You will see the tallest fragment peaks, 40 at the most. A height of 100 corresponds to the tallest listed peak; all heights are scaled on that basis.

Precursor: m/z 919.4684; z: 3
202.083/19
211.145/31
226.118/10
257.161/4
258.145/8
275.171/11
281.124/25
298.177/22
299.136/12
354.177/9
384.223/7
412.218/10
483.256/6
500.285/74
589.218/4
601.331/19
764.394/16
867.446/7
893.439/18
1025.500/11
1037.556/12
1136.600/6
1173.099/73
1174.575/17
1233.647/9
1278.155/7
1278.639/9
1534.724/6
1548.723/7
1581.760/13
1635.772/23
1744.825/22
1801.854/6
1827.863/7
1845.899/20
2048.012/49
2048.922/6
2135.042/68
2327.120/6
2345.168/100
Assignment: [Carbamidomethyl]-GSPIPISPSIDTWDRDVVYTPQQK - uncertain, 40%
Peak labels:
  275.171 y2
  500.285 y4
  601.331 y5
  764.394 y6
  1233.647 y10
  2048.012 y17
  2135.042 y18
  2345.168 y20
  1173.099 y20²⁺
  1278.155 y22²⁺
  202.083 b2
  299.136 b3
  412.218 b4
  257.161 y2-H2O
  258.145 y2-NH3
  483.256 y4-NH3
  1845.899 y15-H2O
  281.124 b3-H2O
  384.223 a4
  211.145 internal-PI
  226.118 internal-PQ
  298.177 internal-SPI
  354.177 internal-PQQ

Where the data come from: Sample: Verticillium dahliae JR2. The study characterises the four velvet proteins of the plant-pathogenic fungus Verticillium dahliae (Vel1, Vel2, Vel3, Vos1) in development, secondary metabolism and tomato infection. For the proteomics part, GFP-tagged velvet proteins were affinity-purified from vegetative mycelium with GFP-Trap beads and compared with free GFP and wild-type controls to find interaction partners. Sample details: strain: JR2; material: mycelium; medium: potato dextrose medium; time: 72 h growth; extract: GFP-Trap affinity pull-down. Digestion protease: trypsin. Analysis was carried out on Q Exactive HF. The peak lists were processed by MaxQuant, which moves fragments of known charge to their 1+ m/z.